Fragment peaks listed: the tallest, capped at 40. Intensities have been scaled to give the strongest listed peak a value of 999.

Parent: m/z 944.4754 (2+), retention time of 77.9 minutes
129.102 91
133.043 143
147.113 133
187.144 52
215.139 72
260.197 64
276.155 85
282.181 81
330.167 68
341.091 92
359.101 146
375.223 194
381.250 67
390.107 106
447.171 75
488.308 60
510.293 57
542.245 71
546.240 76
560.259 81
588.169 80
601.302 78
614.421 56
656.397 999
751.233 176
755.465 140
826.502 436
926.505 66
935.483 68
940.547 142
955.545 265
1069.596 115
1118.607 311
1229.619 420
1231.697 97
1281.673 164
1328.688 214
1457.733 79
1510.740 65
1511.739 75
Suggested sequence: ITDTEVC(cam)ENPDLQLLK
Certainty: 99%
Formula: C80H134N20O30S; Monoisotopic mass: 1886.9295 Da; Cleavages seen: 11 of 15; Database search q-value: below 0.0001; Stretches of unproven order: I1-T2, P10-D11, L12-L14
Peaks accounted for:
129.102 91 y1-H2O
133.043 143 C(cam) immonium
147.113 133 y1
187.144 52 a2
215.139 72 b2
260.197 64 y2
276.155 85 unassigned
282.181 81 unassigned
330.167 68 b3
341.091 92 unassigned
359.101 146 unassigned
375.223 194 unassigned
381.250 67 unassigned
390.107 106 unassigned
447.171 75 TDTE internal
488.308 60 unassigned
510.293 57 unassigned
542.245 71 b5-H2O
546.240 76 unassigned
560.259 81 b5
588.169 80 unassigned
601.302 78 unassigned
614.421 56 y5
656.397 999 unassigned
751.233 176 unassigned
755.465 140 unassigned
826.502 436 y7
926.505 66 unassigned
935.483 68 unassigned
940.547 142 y8
955.545 265 unassigned
1069.596 115 y9
1118.607 311 unassigned
1229.619 420 y10
1231.697 97 unassigned
1281.673 164 unassigned
1328.688 214 y11
1457.733 79 y12
1510.740 65 unassigned
1511.739 75 unassigned

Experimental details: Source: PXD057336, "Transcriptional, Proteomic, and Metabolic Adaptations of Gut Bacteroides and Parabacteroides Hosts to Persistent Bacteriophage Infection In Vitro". Pellets and lyophilized supernatants were lysed in SDS/TEAB, reduced with DTT, alkylated with IAA and trypsin-digested on S-Trap columns. 1D nanoLC-MS/MS ran on a 75 cm C18 column with a 140 min gradient on an Orbitrap Exploris 480, top-15 DDA. Proteins were digested with trypsin. MS2 spectra: HCD, acquired on Orbitrap Exploris 480.